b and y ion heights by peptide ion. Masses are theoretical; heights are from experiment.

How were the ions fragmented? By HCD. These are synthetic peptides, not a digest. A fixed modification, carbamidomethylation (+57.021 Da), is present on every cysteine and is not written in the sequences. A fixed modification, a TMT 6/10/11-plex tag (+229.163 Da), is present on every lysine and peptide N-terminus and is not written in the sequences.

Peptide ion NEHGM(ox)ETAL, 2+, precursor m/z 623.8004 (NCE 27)
<pre>
pico 203.139 intens. 0.03 <y(2)>
pico 407.689 intens. 0.13 <b(5)++>
pico 472.211 intens. 0.42 <b(6)++>
pico 473.256 intens. 0.03 <b(2)>
pico 522.734 intens. 0.74 <b(7)++>
pico 558.253 intens. 1.00 <b(8)++>
pico 610.315 intens. 0.16 <b(3)>
pico 667.336 intens. 0.03 <b(4)>
pico 814.372 intens. 0.05 <b(5)>
pico 943.414 intens. 0.03 <b(6)>
</pre>

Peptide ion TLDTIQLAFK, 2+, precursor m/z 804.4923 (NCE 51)
<pre>
pico 331.218 intens. 0.53 <b(1)>
pico 376.276 intens. 0.20 <y(1)>
pico 444.302 intens. 0.17 <b(2)>
pico 523.344 intens. 0.10 <y(2)>
pico 559.329 intens. 1.00 <b(3)>
pico 594.381 intens. 0.06 <y(3)>
pico 660.377 intens. 0.30 <b(4)>
pico 707.465 intens. 0.02 <y(4)>
pico 773.461 intens. 0.07 <b(5)>
pico 901.519 intens. 0.05 <b(6)>
</pre>

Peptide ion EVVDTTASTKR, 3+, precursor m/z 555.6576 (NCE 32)
<pre>
pico 175.119 intens. 0.13 <y(1)>
pico 266.692 intens. 0.01 <y(2)++>
pico 359.213 intens. 0.10 <b(1)>
pico 360.732 intens. 0.01 <y(4)++>
pico 396.250 intens. 0.02 <y(5)++>
pico 446.774 intens. 0.02 <y(6)++>
pico 458.281 intens. 0.08 <b(2)>
pico 497.298 intens. 1.00 <y(7)++>
pico 554.812 intens. 0.05 <y(8)++>
pico 557.350 intens. 0.08 <b(3)>
pico 604.346 intens. 0.09 <y(9)++>
pico 633.424 intens. 0.01 <y(3)>
pico 653.880 intens. 0.19 <y(10)++>
pico 672.377 intens. 0.64 <b(4)>
pico 720.457 intens. 0.03 <y(4)>
pico 745.927 intens. 0.20 <b(10)++>
pico 773.424 intens. 0.06 <b(5)>
pico 791.494 intens. 0.02 <y(5)>
pico 874.472 intens. 0.05 <b(6)>
pico 892.541 intens. 0.01 <y(6)>
pico 945.509 intens. 0.03 <b(7)>
pico 1108.616 intens. 0.03 <y(8)>
pico 1207.684 intens. 0.01 <y(9)>
</pre>

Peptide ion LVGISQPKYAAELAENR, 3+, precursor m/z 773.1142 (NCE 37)
<pre>
pico 175.119 intens. 0.43 <y(1)>
pico 289.162 intens. 1.00 <y(2)>
pico 343.254 intens. 0.98 <b(1)>
pico 418.204 intens. 0.06 <y(3)>
pico 442.323 intens. 0.49 <b(2)>
pico 489.242 intens. 0.12 <y(4)>
pico 499.344 intens. 0.46 <b(3)>
pico 602.326 intens. 0.31 <y(5)>
pico 612.428 intens. 0.40 <b(4)>
pico 641.418 intens. 0.37 <b(8)++>
pico 697.385 intens. 0.02 <y(10)++>
pico 699.460 intens. 0.25 <b(5)>
pico 722.950 intens. 0.23 <b(9)++>
pico 731.368 intens. 0.10 <y(6)>
pico 745.912 intens. 0.85 <y(11)++>
pico 758.469 intens. 0.28 <b(10)++>
pico 793.987 intens. 0.19 <b(11)++>
pico 802.405 intens. 0.19 <y(7)>
pico 809.941 intens. 0.08 <y(12)++>
pico 827.519 intens. 0.31 <b(6)>
pico 853.457 intens. 0.27 <y(13)++>
pico 858.508 intens. 0.46 <b(12)++>
pico 873.442 intens. 0.22 <y(8)>
pico 909.999 intens. 0.07 <y(14)++>
pico 915.050 intens. 0.19 <b(13)++>
pico 938.510 intens. 0.31 <y(15)++>
pico 950.569 intens. 0.14 <b(14)++>
pico 988.044 intens. 0.35 <y(16)++>
pico 1015.090 intens. 0.16 <b(15)++>
pico 1036.506 intens. 0.19 <y(9)>
pico 1072.112 intens. 0.14 <b(16)++>
pico 1393.764 intens. 0.02 <y(10)>
pico 1490.816 intens. 0.09 <y(11)>
</pre>

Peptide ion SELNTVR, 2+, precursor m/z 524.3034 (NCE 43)
<pre>
pico 175.119 intens. 1.00 <y(1)>
pico 274.187 intens. 0.17 <y(2)>
pico 317.202 intens. 0.14 <b(1)>
pico 375.235 intens. 0.07 <y(3)>
pico 446.245 intens. 0.71 <b(2)>
pico 489.278 intens. 0.08 <y(4)>
pico 559.329 intens. 0.58 <b(3)>
pico 602.362 intens. 0.34 <y(5)>
pico 673.372 intens. 0.96 <b(4)>
pico 731.405 intens. 0.12 <y(6)>
pico 774.419 intens. 0.43 <b(5)>
</pre>

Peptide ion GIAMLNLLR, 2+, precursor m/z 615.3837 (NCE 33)
<pre>
pico 175.119 intens. 1.00 <y(1)>
pico 287.192 intens. 0.22 <b(1)>
pico 288.203 intens. 0.07 <y(2)>
pico 400.276 intens. 0.26 <b(2)>
pico 401.287 intens. 0.09 <y(3)>
pico 415.749 intens. 0.06 <y(7)++>
pico 471.313 intens. 0.22 <b(3)>
pico 472.292 intens. 0.05 <y(8)++>
pico 515.330 intens. 0.04 <y(4)>
pico 602.353 intens. 0.48 <b(4)>
pico 628.414 intens. 0.06 <y(5)>
pico 715.437 intens. 0.26 <b(5)>
pico 759.455 intens. 0.06 <y(6)>
pico 829.480 intens. 0.50 <b(6)>
pico 830.492 intens. 0.44 <y(7)>
pico 942.564 intens. 0.28 <b(7)>
pico 943.576 intens. 0.19 <y(8)>
pico 1055.648 intens. 0.16 <b(8)>
</pre>

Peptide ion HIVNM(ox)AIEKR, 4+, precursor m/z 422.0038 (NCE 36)
<pre>
pico 175.119 intens. 0.08 <y(1)>
pico 184.118 intens. 0.09 <b(1)++>
pico 240.660 intens. 0.04 <b(2)++>
pico 266.692 intens. 0.23 <y(2)++>
pico 290.194 intens. 0.02 <b(3)++>
pico 331.213 intens. 0.04 <y(3)++>
pico 347.216 intens. 0.06 <b(4)++>
pico 367.229 intens. 1.00 <b(1)>
pico 387.755 intens. 0.09 <y(4)++>
pico 420.734 intens. 0.02 <b(5)++>
pico 423.274 intens. 0.17 <y(5)++>
pico 480.313 intens. 0.37 <b(2)>
pico 496.792 intens. 0.04 <y(6)++>
pico 504.299 intens. 0.01 <b(9)+++>
pico 532.377 intens. 0.02 <y(2)>
pico 553.813 intens. 0.10 <y(7)++>
pico 579.382 intens. 0.04 <b(3)>
pico 603.347 intens. 0.02 <y(8)++>
pico 661.419 intens. 0.01 <y(3)>
pico 693.424 intens. 0.02 <b(4)>
pico 774.503 intens. 0.01 <y(4)>
pico 845.541 intens. 0.01 <y(5)>
</pre>

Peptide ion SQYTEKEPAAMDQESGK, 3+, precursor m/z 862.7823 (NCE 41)
<pre>
pico 317.202 intens. 0.63 <b(1)>
pico 376.276 intens. 0.40 <y(1)>
pico 433.297 intens. 0.53 <y(2)>
pico 445.261 intens. 0.68 <b(2)>
pico 520.329 intens. 1.00 <y(3)>
pico 598.340 intens. 0.39 <b(6)++>
pico 608.324 intens. 0.46 <b(3)>
pico 649.372 intens. 0.70 <y(4)>
pico 662.861 intens. 0.60 <b(7)++>
pico 709.372 intens. 0.33 <b(4)>
pico 711.387 intens. 0.33 <b(8)++>
pico 746.906 intens. 0.41 <b(9)++>
pico 777.430 intens. 0.55 <y(5)>
pico 782.425 intens. 0.20 <b(10)++>
pico 838.414 intens. 0.52 <b(5)>
pico 847.945 intens. 0.04 <b(11)++>
pico 874.966 intens. 0.04 <y(12)++>
pico 892.457 intens. 0.36 <y(6)>
pico 905.458 intens. 0.26 <b(12)++>
pico 939.488 intens. 0.02 <y(13)++>
pico 969.488 intens. 0.03 <b(13)++>
pico 990.011 intens. 0.03 <y(14)++>
pico 1023.498 intens. 0.24 <y(7)>
pico 1077.525 intens. 0.04 <b(15)++>
pico 1094.535 intens. 0.20 <y(8)>
pico 1165.572 intens. 0.08 <y(9)>
pico 1195.672 intens. 0.10 <b(6)>
pico 1262.625 intens. 0.38 <y(10)>
pico 1324.715 intens. 0.11 <b(7)>
</pre>